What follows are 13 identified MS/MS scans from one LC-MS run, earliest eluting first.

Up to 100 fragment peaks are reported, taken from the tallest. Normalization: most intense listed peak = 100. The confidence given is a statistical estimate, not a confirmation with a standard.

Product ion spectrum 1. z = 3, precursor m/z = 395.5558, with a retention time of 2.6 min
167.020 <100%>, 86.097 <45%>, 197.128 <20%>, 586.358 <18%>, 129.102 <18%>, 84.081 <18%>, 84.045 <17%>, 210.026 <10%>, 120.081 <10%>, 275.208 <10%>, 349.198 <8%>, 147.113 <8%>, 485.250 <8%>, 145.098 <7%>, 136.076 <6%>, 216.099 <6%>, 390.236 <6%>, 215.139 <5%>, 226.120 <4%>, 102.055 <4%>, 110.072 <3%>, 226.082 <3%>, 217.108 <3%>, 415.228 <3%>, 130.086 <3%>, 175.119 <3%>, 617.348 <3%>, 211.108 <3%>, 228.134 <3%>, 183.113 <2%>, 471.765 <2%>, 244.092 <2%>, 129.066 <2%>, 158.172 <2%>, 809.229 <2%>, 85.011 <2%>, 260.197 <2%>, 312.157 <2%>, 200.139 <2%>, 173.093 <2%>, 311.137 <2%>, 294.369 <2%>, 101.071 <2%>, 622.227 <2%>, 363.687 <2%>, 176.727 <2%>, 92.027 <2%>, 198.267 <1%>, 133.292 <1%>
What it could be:
1) ELLNEPVDKK | 99%
Order taken from the database: E1-L2, N4-E5, P6-V7
Peak identities: 86.097 (immonium L/I); 586.358 (y5); 129.102 (y1-H2O); 84.081 (immonium K-NH3); 84.045 (immonium E-H2O); 275.208 (y2); 349.198 (y6-H2O 2+); 147.113 (y1); 390.236 (y3); 215.139 (a2); 102.055 (a1); 415.228 (y7 2+); 130.086 (y1-NH3); 471.765 (y8 2+); 312.157 (int PVD)

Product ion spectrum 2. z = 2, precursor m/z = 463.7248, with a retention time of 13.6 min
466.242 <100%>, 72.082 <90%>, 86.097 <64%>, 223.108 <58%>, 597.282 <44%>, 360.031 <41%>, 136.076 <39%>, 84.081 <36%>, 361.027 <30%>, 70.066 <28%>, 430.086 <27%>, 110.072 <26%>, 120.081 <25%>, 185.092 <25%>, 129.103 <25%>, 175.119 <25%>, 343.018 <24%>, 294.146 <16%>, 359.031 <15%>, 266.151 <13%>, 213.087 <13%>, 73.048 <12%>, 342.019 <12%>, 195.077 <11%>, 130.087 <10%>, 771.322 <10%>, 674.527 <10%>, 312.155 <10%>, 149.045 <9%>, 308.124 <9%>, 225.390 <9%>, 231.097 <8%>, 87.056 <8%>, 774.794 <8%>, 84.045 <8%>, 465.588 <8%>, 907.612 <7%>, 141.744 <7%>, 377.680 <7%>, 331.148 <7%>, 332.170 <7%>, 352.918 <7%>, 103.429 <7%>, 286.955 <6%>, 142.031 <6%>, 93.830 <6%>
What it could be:
1) ETVMGAYR | 95%
Order taken from the database: E1-T2, G5-Y7
Peak identities: 466.242 (y4); 72.082 (immonium V); 597.282 (y5); 136.076 (immonium Y); 175.119 (y1); 213.087 (b2-H2O); 312.155 (b3-H2O); 231.097 (b2); 84.045 (immonium E-H2O)

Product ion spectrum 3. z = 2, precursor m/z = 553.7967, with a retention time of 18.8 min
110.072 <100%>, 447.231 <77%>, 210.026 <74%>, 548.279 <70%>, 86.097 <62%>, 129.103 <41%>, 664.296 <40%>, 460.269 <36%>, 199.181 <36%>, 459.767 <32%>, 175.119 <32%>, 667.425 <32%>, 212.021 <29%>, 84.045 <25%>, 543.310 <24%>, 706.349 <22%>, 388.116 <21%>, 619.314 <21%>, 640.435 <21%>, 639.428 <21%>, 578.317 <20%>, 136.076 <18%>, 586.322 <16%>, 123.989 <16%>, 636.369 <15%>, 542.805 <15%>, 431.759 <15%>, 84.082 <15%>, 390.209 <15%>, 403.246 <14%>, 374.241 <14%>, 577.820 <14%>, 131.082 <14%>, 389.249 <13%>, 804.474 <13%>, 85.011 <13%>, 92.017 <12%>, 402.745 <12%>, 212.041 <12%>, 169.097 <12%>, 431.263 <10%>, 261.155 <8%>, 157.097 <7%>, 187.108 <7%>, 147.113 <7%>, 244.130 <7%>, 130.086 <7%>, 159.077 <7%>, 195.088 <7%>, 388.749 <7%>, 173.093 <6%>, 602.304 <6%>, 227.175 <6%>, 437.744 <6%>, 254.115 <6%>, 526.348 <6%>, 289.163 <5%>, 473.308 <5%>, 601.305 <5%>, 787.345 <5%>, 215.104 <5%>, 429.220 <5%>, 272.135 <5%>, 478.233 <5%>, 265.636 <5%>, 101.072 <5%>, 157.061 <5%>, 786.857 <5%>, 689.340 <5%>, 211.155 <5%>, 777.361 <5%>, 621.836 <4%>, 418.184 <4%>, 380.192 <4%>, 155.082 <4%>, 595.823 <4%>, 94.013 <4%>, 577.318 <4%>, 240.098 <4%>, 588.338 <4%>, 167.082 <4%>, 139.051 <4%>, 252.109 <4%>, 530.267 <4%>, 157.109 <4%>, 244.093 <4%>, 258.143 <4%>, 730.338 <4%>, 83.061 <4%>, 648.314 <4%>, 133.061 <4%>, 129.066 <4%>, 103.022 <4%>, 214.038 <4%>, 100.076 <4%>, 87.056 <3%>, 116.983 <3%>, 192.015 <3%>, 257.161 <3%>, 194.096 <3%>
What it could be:
1) VDQQYVLNK | 90%
Order taken from the database: V1-D2
Peak identities: 86.097 (immonium L/I); 129.103 (y1-H2O); 84.045 (immonium Q-NH3); 136.076 (immonium Y); 636.369 (y5); 84.082 (immonium K-NH3); 374.241 (y3); 261.155 (y2); 187.108 (a2); 147.113 (y1); 244.130 (y2-NH3); 130.086 (y1-NH3); 473.308 (y4); 215.104 (b2); 101.072 (immonium Q); 87.056 (immonium N)

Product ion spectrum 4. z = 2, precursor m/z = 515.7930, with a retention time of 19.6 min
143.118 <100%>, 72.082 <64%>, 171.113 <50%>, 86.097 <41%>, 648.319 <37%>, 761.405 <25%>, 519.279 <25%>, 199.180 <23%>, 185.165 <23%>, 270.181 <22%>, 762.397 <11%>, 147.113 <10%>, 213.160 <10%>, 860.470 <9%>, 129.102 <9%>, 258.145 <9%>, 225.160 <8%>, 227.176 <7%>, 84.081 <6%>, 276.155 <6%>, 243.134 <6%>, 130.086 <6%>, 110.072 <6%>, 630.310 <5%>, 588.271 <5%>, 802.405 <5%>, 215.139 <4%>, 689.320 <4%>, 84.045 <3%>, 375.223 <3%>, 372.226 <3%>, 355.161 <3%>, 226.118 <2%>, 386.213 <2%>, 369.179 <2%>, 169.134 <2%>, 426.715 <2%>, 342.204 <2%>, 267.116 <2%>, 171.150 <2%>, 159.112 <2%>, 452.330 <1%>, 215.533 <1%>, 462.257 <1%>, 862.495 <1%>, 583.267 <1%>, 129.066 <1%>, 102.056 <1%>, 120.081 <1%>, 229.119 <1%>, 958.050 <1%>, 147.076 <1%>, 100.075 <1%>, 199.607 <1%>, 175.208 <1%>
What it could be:
1) AVVLEGSVEK | 99%
Protein's organism: Helicobacter pylori | Order taken from the database: A1-V2
Peak identities: 143.118 (a2); 72.082 (immonium V); 171.113 (b2); 86.097 (immonium L/I); 648.319 (y6); 761.405 (y7); 519.279 (y5); 185.165 (int VL-CO); 270.181 (b3); 147.113 (y1); 213.160 (int VL); 860.470 (y8); 129.102 (y1-H2O); 258.145 (y2-H2O); 84.081 (immonium K-NH3); 276.155 (y2); 243.134 (int LE); 130.086 (y1-NH3); 630.310 (y6-H2O); 215.139 (int LE-CO); 84.045 (immonium E-H2O); 375.223 (y3); 342.204 (int VLE); 462.257 (y4); 102.056 (immonium E); 229.119 (int VE)

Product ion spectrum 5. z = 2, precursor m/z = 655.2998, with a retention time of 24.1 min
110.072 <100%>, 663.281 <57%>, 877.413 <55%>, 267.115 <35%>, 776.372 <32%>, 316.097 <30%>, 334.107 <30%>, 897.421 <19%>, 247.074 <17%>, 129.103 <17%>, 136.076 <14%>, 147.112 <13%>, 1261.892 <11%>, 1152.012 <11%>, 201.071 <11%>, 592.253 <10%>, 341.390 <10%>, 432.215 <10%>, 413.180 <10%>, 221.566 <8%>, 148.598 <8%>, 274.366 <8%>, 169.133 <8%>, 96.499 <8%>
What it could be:
1) MDSVTLAC(+57.02)GNGGK | 99%
Order taken from the database: M1-D2, G9-G12
Peak identities: 663.281 (y7); 877.413 (y9); 776.372 (y8); 316.097 (b3-H2O); 334.107 (b3); 247.074 (b2); 129.103 (y1-H2O); 147.112 (y1); 592.253 (y6); 432.215 (y5)

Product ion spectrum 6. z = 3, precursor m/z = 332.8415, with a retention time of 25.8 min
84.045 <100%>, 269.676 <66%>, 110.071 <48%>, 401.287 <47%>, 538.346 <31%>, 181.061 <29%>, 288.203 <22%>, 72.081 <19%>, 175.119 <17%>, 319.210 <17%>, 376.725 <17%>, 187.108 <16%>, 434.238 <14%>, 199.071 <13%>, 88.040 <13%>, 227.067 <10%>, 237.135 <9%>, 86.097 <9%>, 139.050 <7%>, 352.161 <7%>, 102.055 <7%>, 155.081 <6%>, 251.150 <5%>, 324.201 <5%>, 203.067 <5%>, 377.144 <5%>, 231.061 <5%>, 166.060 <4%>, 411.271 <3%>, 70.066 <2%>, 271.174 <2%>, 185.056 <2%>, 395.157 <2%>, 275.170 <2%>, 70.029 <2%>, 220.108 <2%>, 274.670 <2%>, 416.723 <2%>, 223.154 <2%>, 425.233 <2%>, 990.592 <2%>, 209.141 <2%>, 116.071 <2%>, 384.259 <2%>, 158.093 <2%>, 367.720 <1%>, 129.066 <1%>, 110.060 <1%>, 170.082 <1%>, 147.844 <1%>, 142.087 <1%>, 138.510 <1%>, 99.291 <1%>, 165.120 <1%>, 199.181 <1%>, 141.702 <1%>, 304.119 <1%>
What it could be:
1) EDDVHLLR | 99%
Protein's organism: Helicobacter pylori | Order taken from the database: none
Peak identities: 84.045 (immonium E-H2O); 269.676 (y4 2+); 110.071 (immonium H); 401.287 (y3); 538.346 (y4); 288.203 (y2); 72.081 (immonium V); 175.119 (y1); 319.210 (y5 2+); 376.725 (y6 2+); 434.238 (y7 2+); 88.040 (immonium D); 227.067 (b2-H2O); 237.135 (int VH); 86.097 (immonium L/I); 352.161 (int DVH); 102.055 (a1); 251.150 (int HL); 203.067 (int DD-CO); 231.061 (int DD); 271.174 (y2-NH3); 223.154 (int HL-CO); 425.233 (y7-H2O 2+); 209.141 (int VH-CO); 384.259 (y3-NH3); 158.093 (y1-NH3); 367.720 (y6-H2O 2+)

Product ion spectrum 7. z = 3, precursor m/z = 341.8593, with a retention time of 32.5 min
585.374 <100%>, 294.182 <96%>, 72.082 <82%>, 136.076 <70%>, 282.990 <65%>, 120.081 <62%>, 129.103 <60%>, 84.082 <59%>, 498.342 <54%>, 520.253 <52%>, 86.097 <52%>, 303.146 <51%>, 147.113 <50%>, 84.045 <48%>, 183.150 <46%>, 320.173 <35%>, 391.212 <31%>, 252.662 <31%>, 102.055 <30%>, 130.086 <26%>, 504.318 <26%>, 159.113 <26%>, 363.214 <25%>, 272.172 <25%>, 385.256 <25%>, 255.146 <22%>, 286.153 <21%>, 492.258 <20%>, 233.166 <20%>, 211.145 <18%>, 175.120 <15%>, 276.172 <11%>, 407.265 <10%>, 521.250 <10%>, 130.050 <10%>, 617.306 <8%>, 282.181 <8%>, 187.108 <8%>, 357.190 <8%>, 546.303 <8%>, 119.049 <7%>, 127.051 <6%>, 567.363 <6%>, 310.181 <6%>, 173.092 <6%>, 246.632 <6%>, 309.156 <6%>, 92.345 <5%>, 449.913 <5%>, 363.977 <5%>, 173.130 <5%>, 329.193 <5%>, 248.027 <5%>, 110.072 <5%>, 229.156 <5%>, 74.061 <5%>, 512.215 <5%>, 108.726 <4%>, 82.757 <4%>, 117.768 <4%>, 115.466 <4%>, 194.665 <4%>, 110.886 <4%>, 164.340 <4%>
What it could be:
1) YRAEPIFK | 99%
Order taken from the database: Y1-R2
Peak identities: 294.182 (y2); 136.076 (immonium Y); 120.081 (immonium F); 129.103 (y1-H2O); 84.082 (immonium K-NH3); 520.253 (b4); 86.097 (immonium L/I); 303.146 (b2-NH3); 147.113 (y1); 84.045 (immonium E-H2O); 183.150 (int PI-CO); 320.173 (b2); 391.212 (b3); 252.662 (y4 2+); 102.055 (immonium E); 130.086 (y1-NH3); 504.318 (y4); 363.214 (a3); 492.258 (a4); 211.145 (int PI); 276.172 (y2-H2O); 407.265 (y3); 617.306 (b5); 357.190 (b6-NH3 2+); 309.156 (b5 2+); 74.061 (y1 2+)

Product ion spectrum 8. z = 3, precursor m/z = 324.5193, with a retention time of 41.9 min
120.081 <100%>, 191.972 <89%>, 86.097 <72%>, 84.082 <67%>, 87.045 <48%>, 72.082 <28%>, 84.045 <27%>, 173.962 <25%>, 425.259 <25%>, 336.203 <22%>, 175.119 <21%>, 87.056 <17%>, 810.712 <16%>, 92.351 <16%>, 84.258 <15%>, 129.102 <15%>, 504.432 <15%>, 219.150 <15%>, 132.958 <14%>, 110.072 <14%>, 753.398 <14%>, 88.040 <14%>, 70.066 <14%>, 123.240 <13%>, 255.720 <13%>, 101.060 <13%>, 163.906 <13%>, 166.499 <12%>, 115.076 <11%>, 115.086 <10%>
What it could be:
1) NSVFVHIR | 85%
Order taken from the database: N1-V3, F4-V5, H6-I7
Peak identities: 120.081 (immonium F); 86.097 (immonium L/I); 72.082 (immonium V); 425.259 (y3); 336.203 (y5 2+); 175.119 (y1); 87.056 (a1); 110.072 (immonium H)

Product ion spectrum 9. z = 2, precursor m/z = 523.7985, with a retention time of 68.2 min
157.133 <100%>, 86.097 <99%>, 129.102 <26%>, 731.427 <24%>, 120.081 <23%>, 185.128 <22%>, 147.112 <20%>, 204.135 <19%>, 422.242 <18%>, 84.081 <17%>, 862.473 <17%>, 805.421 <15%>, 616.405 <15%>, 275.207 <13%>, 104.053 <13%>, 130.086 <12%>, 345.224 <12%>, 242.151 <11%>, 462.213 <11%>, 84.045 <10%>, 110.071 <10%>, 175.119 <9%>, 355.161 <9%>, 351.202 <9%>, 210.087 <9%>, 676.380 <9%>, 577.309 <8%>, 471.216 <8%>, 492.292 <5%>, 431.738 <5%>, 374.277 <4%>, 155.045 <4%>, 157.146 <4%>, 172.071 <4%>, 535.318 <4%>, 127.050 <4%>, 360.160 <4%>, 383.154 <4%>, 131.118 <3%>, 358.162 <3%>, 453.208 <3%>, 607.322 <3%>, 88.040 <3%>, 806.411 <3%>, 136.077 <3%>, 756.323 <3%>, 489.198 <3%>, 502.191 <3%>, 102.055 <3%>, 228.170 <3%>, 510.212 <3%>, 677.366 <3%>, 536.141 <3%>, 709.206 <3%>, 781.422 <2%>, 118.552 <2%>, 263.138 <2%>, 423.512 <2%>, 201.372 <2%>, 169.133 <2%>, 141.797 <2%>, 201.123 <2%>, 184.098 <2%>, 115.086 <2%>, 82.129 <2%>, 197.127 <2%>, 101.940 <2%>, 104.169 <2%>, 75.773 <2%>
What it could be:
1) ALMDLEVKK | 99%
Protein's organism: Helicobacter pylori | Order taken from the database: A1-L2, L5-E6
Peak identities: 157.133 (a2); 86.097 (immonium L/I); 129.102 (y1-H2O); 731.427 (y6); 185.128 (b2); 147.112 (y1); 84.081 (immonium K-NH3); 862.473 (y7); 616.405 (y5); 275.207 (y2); 104.053 (immonium M); 130.086 (y1-NH3); 84.045 (immonium E-H2O); 431.738 (y7 2+); 374.277 (y3); 360.160 (int LMD); 358.162 (int DLE); 88.040 (immonium D); 489.198 (int MDLE); 102.055 (immonium E); 228.170 (int VK)

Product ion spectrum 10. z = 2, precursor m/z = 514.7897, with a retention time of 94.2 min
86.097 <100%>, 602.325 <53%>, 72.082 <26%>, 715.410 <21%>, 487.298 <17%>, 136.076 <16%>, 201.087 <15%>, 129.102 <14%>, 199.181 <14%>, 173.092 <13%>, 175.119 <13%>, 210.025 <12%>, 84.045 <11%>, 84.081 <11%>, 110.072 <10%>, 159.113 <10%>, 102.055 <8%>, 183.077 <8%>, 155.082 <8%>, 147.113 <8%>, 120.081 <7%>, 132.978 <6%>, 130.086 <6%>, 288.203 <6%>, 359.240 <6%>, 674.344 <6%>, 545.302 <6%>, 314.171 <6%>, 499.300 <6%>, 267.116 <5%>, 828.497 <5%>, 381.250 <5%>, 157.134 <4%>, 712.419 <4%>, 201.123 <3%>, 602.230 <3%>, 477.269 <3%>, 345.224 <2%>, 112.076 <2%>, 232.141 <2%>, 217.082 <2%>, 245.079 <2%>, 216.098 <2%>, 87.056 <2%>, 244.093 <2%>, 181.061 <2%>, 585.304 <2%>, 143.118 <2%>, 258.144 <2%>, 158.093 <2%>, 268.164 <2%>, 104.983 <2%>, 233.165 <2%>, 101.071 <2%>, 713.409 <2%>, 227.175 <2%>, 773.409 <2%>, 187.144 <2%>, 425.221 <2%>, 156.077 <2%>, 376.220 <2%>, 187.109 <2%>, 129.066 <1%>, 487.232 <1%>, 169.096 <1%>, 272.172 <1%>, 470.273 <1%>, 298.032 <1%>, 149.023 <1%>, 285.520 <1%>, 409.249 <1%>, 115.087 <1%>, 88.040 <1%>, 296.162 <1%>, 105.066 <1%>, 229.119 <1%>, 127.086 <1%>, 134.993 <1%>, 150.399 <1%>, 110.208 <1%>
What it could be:
1) EALIDQAIR | 99%
Protein's organism: Helicobacter pylori | Order taken from the database: E1-A2
Peak identities: 86.097 (immonium L/I); 602.325 (y5); 715.410 (y6); 487.298 (y4); 201.087 (b2); 199.181 (int LI-CO); 173.092 (a2); 175.119 (y1); 84.045 (immonium E-H2O); 102.055 (a1); 183.077 (b2-H2O); 288.203 (y2); 359.240 (y3); 314.171 (b3); 828.497 (y7); 201.123 (int ID-CO); 216.098 (int DQ-CO); 244.093 (int DQ); 585.304 (y5-NH3); 158.093 (y1-NH3); 101.071 (immonium Q); 227.175 (int LI); 470.273 (y4-NH3); 409.249 (b4-H2O); 88.040 (immonium D); 296.162 (b3-H2O); 229.119 (int ID)

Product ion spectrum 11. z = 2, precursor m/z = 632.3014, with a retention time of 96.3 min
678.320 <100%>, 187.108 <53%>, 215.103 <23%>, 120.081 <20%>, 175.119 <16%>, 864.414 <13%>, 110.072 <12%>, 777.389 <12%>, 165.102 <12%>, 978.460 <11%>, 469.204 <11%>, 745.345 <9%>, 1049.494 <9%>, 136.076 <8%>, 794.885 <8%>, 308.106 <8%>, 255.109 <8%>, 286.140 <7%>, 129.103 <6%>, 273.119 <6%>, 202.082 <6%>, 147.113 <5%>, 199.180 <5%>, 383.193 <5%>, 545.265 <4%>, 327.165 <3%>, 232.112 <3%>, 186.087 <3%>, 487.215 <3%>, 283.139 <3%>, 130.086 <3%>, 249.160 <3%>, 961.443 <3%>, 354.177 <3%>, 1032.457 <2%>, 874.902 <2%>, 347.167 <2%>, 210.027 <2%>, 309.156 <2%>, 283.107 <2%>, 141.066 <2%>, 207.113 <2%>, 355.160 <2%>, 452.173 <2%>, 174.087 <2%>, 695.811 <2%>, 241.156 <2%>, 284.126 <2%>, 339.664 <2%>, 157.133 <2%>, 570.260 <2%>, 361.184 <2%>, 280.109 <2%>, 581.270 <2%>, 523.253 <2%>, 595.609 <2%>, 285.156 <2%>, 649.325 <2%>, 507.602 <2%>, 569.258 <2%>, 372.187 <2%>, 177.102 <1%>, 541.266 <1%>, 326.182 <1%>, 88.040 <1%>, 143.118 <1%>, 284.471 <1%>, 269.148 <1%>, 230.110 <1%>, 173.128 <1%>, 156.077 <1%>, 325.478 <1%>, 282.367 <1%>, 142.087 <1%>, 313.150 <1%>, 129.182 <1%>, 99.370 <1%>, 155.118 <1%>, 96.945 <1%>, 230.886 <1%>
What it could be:
1) DVANSVPSFGDR | 99%
Protein's organism: Helicobacter pylori | Order taken from the database: D1-V2, S8-F9, G10-D11
Peak identities: 678.320 (y6); 187.108 (a2); 215.103 (b2); 120.081 (immonium F); 175.119 (y1); 864.414 (y8); 777.389 (y7); 978.460 (y9); 469.204 (b5-H2O); 1049.494 (y10); 286.140 (b3); 273.119 (y2-NH3); 202.082 (int NS); 186.087 (int AN); 487.215 (b5); 961.443 (y9-NH3); 347.167 (y3); 174.087 (int NS-CO); 339.664 (y6 2+); 581.270 (y5); 285.156 (int VAN); 569.258 (b6-NH3); 372.187 (int VANS); 88.040 (a1)

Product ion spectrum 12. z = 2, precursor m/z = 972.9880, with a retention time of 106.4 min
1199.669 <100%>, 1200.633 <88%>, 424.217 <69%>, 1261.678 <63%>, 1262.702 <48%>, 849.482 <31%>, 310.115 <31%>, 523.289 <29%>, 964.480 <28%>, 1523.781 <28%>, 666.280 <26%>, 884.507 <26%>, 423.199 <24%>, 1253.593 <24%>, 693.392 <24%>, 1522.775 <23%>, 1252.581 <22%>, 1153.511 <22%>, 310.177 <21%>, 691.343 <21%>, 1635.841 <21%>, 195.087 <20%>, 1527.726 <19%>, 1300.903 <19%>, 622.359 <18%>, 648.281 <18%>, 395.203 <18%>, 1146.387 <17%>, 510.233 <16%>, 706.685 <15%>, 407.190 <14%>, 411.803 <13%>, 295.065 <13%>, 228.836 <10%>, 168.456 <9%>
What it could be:
1) HGDISSSPDTVGVAVVNYK | 99%
Protein's organism: Helicobacter pylori | Order taken from the database: H1-G2, P8-V11, Y18-K19
Peak identities: 424.217 (y3); 1261.678 (y12); 849.482 (y8); 310.115 (b3); 523.289 (y4); 964.480 (precursor-NH3 2+); 1523.781 (y15 isotope); 666.280 (b7-H2O); 423.199 (b4); 1253.593 (b13 isotope); 693.392 (y6); 1522.775 (y15); 1252.581 (b13); 1153.511 (b12); 310.177 (y2); 1635.841 (y16); 195.087 (b2); 622.359 (y5); 395.203 (a4); 510.233 (b5); 407.190 (y3-NH3)

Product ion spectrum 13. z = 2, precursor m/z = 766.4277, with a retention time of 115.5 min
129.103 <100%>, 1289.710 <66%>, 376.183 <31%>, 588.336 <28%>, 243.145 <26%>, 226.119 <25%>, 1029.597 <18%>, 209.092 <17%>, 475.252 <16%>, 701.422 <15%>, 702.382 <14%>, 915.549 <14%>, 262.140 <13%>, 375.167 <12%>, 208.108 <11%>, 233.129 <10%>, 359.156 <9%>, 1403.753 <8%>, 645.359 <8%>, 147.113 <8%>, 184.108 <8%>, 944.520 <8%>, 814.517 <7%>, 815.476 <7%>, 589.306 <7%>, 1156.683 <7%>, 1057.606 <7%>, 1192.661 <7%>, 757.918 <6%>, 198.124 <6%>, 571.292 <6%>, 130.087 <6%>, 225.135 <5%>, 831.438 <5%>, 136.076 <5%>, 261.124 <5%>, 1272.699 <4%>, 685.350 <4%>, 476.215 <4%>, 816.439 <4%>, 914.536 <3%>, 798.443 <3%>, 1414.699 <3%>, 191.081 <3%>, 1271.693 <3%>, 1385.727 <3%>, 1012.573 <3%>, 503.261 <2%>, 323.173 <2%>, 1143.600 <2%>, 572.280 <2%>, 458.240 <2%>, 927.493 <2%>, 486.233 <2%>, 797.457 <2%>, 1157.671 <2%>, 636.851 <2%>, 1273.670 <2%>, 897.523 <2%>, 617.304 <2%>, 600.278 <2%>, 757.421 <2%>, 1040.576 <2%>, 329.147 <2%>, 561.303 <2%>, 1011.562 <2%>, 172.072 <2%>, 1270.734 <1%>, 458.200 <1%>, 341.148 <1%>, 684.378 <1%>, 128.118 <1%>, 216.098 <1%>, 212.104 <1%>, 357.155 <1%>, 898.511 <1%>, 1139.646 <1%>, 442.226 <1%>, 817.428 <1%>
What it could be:
1) KNPYNTLILVNDK | 99%
Protein's organism: Helicobacter pylori | Order taken from the database: T6-L7
Peak identities: 129.103 (y1-H2O); 1289.710 (y11); 376.183 (y3); 588.336 (y5); 243.145 (b2); 226.119 (b2-NH3); 1029.597 (y9); 475.252 (y4); 701.422 (y6); 702.382 (y12 2+); 915.549 (y8); 262.140 (y2); 375.167 (int NPY); 233.129 (int PY-CO); 359.156 (y3-NH3); 1403.753 (y12); 645.359 (y11 2+); 147.113 (y1); 184.108 (int NP-CO); 944.520 (b8); 589.306 (a5); 1156.683 (b10); 1057.606 (b9); 1192.661 (y10); 757.918 (precursor-NH3 2+); 130.087 (y1-NH3); 225.135 (b2-H2O); 831.438 (b7); 136.076 (immonium Y); 261.124 (int PY); 1272.699 (y11-H2O isotope); 476.215 (int PYNT); 1271.693 (y11-H2O); 1012.573 (y9-NH3); 503.261 (b4); 323.173 (b3-NH3); 927.493 (b8-NH3); 486.233 (b4-NH3); 636.851 (y11-NH3 2+); 617.304 (b5); 600.278 (b5-NH3); 757.421 (precursor-H2O 2+); 1040.576 (b9-NH3); 329.147 (int VND); 684.378 (b12-H2O 2+); 216.098 (int NT); 212.104 (int NP); 1139.646 (b10-NH3)

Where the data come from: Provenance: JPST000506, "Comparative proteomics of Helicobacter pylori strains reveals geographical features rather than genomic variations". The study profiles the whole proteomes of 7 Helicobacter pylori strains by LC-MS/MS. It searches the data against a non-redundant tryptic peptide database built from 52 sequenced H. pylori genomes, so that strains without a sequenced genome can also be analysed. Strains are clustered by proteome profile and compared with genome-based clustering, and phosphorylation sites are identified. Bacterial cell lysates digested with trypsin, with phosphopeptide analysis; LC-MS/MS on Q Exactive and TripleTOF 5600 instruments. Sample conditions: organism: Helicobacter pylori. Digested with trypsin.